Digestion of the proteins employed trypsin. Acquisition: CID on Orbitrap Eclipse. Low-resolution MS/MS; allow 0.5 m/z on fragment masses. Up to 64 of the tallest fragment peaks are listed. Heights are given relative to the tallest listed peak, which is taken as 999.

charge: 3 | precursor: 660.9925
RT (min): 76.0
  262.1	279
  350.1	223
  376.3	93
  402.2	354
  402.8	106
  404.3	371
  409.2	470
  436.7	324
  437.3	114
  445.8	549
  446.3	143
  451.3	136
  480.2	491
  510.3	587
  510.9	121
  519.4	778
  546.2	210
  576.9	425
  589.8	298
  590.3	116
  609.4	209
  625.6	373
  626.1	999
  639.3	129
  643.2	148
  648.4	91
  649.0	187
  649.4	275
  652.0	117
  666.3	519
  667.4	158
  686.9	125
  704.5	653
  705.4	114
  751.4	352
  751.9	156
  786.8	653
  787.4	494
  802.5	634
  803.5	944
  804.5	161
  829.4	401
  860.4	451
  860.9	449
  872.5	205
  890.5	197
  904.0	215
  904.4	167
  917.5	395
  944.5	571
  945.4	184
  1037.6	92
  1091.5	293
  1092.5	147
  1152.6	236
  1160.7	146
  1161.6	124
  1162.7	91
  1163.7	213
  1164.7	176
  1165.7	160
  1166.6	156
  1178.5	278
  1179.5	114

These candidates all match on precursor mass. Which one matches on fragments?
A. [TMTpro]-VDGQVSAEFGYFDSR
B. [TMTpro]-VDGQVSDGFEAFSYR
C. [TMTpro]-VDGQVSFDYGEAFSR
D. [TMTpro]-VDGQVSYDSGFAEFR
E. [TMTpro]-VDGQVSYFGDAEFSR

C = [TMTpro]-VDGQVSFDYGEAFSR.

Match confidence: 99%
Interpreted peaks: {"262.1": "y2", "409.2": "y3", "480.2": "y4", "609.4": "y5", "666.3": "y6", "829.4": "y7", "944.5": "y8", "1091.5": "y9", "546.2": "y9++", "1178.5": "y10", "589.8": "y10++", "639.3": "y11++", "404.3": "b1", "704.5": "b4", "803.5": "b5", "890.5": "b6", "1037.6": "b7", "1152.6": "b8", "576.9": "b8++", "686.9": "b10++", "751.4": "b11++", "786.8": "b12++", "860.4": "b13++", "904.0": "b14++", "872.5": "b6-H2O", "510.3": "b7-H2O++", "376.3": "a1", "519.4": "b7++ or b2", "667.4": "y6 13C", "705.4": "b4 13C", "804.5": "b5 13C", "945.4": "y8 13C", "1092.5": "y9 13C", "1179.5": "y10 13C"}